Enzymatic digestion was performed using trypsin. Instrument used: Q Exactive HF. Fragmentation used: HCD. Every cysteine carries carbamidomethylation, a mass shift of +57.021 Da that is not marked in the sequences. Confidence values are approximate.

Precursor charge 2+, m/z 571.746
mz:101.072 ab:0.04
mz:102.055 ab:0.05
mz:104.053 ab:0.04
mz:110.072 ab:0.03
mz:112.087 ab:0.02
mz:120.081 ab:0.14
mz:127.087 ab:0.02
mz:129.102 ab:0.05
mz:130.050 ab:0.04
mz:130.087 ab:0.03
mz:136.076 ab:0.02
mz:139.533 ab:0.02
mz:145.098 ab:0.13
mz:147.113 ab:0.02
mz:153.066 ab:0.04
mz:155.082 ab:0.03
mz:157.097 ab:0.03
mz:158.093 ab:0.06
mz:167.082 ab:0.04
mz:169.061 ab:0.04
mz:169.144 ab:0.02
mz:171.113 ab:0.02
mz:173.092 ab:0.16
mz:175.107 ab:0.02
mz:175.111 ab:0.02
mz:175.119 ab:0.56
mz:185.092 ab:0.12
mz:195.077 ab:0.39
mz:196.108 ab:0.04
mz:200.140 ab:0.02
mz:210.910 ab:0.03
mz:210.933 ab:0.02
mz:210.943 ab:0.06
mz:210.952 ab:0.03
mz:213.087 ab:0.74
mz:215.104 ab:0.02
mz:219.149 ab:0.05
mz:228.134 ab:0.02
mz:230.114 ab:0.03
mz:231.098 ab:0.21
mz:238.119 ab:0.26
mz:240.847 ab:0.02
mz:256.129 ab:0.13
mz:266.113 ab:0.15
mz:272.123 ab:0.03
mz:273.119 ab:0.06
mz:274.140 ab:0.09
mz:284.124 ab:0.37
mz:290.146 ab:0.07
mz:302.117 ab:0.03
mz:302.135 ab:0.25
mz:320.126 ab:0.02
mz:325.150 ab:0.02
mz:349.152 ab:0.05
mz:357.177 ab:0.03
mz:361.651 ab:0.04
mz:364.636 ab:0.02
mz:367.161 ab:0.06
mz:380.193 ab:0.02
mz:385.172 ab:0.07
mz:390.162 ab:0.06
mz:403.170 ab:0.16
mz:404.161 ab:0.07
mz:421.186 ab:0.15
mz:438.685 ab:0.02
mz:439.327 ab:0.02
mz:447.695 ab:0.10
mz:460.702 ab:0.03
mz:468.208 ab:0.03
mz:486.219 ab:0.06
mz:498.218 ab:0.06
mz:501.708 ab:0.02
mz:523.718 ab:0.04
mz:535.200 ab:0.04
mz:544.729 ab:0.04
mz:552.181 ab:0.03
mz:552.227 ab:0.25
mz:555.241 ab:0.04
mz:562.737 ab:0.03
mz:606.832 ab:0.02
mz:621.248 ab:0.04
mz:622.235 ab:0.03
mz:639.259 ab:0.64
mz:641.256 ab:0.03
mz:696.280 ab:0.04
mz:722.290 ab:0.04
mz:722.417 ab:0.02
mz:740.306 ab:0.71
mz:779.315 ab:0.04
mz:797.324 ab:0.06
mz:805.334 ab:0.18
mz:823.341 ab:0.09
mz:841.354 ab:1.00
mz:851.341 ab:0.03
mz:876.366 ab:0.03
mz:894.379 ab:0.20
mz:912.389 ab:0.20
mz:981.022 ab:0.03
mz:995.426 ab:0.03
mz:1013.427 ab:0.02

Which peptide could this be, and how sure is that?
[Acetyl]-STATTSMMDR - firm, 99%

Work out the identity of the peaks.
841.354 -> y_7 | 213.087 -> b_2-H2O | 740.306 -> y_6 | 639.259 -> y_5 | 175.119 -> y_1 | 284.124 -> b_3-H2O | 302.135 -> b_3 | 552.227 -> y_4 | 231.098 -> b_2 | 912.389 -> y_8 | 894.379 -> y_8-H2O | 173.092 -> TA internal | 421.186 -> y_3 | 145.098 -> TA-CO internal | 447.695 -> y_8-H2O++ | 274.140 -> a_3 | 823.341 -> y_7-H2O | 290.146 -> y_2 | 385.172 -> b_4-H2O | 404.161 -> y_3-NH3 | 158.093 -> y_1-NH3 | 273.119 -> y_2-NH3 | 498.218 -> y_9-H2O++ | 486.219 -> b_5-H2O | 102.055 -> a_1 | 535.200 -> y_4-NH3 | 104.053 -> imm(M) | 621.248 -> y_5-H2O | 130.050 -> b_1 | 361.651 -> y_6-H2O++ | 155.082 -> TA-H2O internal | 562.737 -> prec-H2O++ | 995.426 -> y_9-H2O | 302.117 -> TSM-H2O internal | 622.235 -> y_5-NH3 | 112.087 -> imm(R-NH3) | 320.126 -> TSM internal

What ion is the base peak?
That peak, m/z 841.354, is y_7: the last 7 residues (TTSMMDR), charge 1+.